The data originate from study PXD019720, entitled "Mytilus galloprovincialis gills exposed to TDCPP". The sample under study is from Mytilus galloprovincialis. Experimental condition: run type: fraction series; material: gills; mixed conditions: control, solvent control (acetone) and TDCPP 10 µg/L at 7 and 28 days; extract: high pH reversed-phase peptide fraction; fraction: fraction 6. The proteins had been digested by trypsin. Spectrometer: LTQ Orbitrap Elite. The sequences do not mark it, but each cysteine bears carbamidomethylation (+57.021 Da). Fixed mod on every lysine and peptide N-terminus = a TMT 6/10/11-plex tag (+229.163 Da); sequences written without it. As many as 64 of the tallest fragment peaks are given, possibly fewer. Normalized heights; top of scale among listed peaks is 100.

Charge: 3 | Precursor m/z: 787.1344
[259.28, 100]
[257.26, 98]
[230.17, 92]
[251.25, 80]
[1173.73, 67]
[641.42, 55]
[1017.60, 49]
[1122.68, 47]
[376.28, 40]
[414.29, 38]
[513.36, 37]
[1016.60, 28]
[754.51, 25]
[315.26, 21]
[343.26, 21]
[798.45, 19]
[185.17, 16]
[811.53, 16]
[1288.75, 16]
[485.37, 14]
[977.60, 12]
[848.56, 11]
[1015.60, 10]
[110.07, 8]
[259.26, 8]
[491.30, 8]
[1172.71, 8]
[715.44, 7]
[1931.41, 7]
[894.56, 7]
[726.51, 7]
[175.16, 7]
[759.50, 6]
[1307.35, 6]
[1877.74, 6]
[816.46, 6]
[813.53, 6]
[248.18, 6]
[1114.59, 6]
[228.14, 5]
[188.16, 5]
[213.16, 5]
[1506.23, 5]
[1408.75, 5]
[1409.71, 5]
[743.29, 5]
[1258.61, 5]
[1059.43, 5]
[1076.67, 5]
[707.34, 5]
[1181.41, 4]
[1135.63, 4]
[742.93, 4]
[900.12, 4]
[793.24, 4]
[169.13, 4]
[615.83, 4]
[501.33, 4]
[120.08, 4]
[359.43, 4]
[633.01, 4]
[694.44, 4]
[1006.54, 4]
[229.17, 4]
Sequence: LAVQLGM(+15.99)LDPVEKDK 99%
Mods: oxidation on M7
Elemental formula: C97[13C]12H186N21[15N]3O30S
Theoretical neutral mass: 2358.3801 Da
Precursor error: +0.5 ppm
Explained intensity: 49%
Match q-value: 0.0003
Organism: Mytilus galloprovincialis
Residues whose order the peaks leave open: M7-L8
Assigned peaks:
y1 +K	376.28
y2 +D	491.30
y3 +K	848.56
y4 +E	977.60
y5 +V	1076.67
y6 +P	1173.73
y7 +D	1288.75
b1 +L	343.26
b2 +A	414.29
b3 +V	513.36
b4 +Q	641.42
b5 +L	754.51
b6 +G	811.53
b7-CH4SO	894.56
b9-CH4SO	1122.68
a1	315.26
a3	485.37
a5	726.51
int(PVEKD)	798.45
tag ion	230.17